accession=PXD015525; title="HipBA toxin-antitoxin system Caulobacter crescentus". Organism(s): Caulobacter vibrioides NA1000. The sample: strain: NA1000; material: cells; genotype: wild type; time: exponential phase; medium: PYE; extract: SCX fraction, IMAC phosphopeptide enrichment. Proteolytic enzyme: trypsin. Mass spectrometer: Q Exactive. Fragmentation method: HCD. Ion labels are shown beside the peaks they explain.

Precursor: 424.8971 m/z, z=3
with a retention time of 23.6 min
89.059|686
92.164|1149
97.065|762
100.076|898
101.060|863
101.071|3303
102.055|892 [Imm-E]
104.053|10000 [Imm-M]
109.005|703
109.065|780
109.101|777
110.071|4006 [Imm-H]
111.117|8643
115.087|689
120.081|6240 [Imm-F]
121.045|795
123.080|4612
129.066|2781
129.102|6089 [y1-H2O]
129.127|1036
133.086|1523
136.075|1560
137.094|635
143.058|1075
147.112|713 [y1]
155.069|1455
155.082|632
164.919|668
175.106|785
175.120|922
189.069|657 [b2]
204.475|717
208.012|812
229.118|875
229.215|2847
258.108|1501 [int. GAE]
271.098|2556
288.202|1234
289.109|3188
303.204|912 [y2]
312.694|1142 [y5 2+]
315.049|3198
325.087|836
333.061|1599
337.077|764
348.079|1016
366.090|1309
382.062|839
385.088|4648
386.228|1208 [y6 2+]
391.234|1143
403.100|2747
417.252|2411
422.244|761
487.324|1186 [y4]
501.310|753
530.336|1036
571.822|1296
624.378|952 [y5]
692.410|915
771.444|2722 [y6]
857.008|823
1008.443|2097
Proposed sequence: MGAEIFHALK[Formyl]K
Reliability: favoured
Alternatives: none